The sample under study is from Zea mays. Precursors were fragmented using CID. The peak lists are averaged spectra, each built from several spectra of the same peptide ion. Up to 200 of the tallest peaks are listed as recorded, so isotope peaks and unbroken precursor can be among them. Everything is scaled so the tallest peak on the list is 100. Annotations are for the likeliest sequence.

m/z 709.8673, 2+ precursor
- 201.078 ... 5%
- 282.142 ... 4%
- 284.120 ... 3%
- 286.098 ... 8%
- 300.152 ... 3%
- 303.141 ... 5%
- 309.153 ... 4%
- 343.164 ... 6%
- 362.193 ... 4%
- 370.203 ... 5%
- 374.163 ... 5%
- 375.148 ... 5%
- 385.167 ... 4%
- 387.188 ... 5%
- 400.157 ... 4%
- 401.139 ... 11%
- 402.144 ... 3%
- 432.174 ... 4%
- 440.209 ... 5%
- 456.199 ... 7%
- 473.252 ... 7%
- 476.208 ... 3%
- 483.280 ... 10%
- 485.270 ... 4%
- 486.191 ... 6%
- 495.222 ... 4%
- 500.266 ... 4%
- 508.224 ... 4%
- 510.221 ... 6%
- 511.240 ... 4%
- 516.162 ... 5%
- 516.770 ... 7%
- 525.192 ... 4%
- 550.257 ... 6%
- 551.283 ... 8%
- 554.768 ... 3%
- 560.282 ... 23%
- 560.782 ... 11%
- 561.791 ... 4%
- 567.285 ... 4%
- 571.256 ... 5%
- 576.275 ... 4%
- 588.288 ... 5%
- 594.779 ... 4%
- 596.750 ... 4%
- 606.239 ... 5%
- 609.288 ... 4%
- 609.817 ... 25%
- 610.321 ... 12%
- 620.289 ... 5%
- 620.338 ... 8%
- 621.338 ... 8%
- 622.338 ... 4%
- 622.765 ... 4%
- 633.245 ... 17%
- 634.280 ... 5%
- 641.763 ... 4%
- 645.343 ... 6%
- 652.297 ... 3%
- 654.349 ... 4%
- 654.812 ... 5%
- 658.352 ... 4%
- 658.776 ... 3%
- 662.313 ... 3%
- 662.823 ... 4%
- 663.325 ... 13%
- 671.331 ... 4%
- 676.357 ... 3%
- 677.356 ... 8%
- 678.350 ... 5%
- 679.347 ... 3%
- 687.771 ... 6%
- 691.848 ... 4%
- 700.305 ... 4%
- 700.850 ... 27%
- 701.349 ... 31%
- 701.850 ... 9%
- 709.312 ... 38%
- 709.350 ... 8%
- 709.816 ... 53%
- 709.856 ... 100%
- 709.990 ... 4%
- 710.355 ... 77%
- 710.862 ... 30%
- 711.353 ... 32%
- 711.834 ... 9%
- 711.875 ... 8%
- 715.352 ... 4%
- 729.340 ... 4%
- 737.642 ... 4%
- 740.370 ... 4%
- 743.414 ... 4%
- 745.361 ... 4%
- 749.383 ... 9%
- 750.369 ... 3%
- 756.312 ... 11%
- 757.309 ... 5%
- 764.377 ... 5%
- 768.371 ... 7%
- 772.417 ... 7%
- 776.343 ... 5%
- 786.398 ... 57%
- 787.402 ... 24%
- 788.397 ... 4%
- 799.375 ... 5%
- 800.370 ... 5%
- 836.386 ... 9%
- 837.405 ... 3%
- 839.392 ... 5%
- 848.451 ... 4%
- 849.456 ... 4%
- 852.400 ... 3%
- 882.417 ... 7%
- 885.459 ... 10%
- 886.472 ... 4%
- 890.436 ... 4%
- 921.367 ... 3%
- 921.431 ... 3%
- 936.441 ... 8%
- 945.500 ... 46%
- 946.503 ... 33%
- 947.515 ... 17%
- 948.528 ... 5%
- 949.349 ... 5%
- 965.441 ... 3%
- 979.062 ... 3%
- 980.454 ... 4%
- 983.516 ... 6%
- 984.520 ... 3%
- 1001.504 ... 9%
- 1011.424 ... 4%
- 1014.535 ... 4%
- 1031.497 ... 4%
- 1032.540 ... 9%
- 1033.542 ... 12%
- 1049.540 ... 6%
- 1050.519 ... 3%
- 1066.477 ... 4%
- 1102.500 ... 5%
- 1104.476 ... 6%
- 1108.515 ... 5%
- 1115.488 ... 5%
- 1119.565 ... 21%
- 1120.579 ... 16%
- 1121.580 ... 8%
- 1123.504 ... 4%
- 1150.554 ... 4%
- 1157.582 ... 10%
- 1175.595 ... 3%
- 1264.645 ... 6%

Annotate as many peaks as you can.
{"370.203": "y3+", "483.280": "y4+", "620.338": "y5+", "749.383": "y6+", "848.451": "y7+", "945.500": "y8+", "473.252": "y8++", "1032.540": "y9+", "516.770": "y9++", "1119.565": "y10+", "560.282": "y10++", "609.817": "y11++", "645.343": "y12++", "201.078": "b2+", "300.152": "b3+", "387.188": "b4+", "571.256": "b6+", "799.375": "b8+", "936.441": "b9+", "1150.554": "b11+", "1014.535": "y9-H2O+", "551.283": "y10-H2O++", "282.142": "b3-H2O+", "456.199": "b5-H2O+", "1031.497": "b10-H2O+", "700.850": "p-H2O++", "701.349": "p-NH3++", "709.856": "p++", "677.356": "internal-PVEHLT", "560.782": "y10++ isotope", "610.321": "y11++ isotope", "678.350": "internal-PVEHLT isotope", "679.347": "internal-PVEHLT 2nd isotope", "701.850": "p-NH3++ isotope", "710.355": "p++ isotope", "710.862": "p++ 2nd isotope", "711.353": "p++ 3rd isotope", "800.370": "b8+ isotope", "849.456": "y7+ isotope", "946.503": "y8+ isotope", "947.515": "y8+ 2nd isotope", "948.528": "y8+ 3rd isotope", "1120.579": "y10+ isotope", "1121.580": "y10+ 2nd isotope"}

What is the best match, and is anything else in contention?
EAVSSPVEHLTLH [very high]